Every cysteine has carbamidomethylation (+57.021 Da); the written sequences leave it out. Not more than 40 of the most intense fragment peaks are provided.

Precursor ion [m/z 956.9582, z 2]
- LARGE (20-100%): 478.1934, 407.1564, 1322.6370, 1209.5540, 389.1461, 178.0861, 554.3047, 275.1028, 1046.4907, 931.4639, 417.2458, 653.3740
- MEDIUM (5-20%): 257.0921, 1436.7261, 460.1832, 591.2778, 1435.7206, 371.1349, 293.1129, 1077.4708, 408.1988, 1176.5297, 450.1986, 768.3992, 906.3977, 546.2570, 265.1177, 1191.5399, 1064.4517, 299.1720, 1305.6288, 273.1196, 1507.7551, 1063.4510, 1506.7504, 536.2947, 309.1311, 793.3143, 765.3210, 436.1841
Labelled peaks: 178.09: a1, 265.12: a2, 273.12: internal SNA, 275.10: b2-H2O, 293.11: b2, 299.17: internal NAI, 309.13: internal HGN, 389.15: b3-H2O, 407.16: b3, 408.20: internal VHGN, 417.25: y4, 450.20: a4, 460.18: b4-H2O, 478.19: b4, 554.30: y5, 591.28: b5, 653.37: y6, 768.40: y7, 931.46: y8, 1046.49: y9, 1191.54: y10-H2O, 1209.55: y10, 1322.64: y11, 1435.72: y12, 1436.73: y12 isotope, 1506.75: y13, 1507.76: y13 isotope
Best candidate: [Acetyl]-YSNAILYDYDVHGNVK - 0.90
Elemental formula: C87H125N21O28
Precursor error: +0.8 ppm
Share of listed intensity explained: 86%
Protein's organism: Flavobacterium johnsoniae
Precursor neutral mass: 1911.902 Da

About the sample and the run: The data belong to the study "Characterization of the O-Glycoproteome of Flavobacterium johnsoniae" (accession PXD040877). Origin (species): Flavobacterium johnsoniae UW101. Peptides were generated by digestion with trypsin. Spectra were acquired on Orbitrap Fusion Lumos.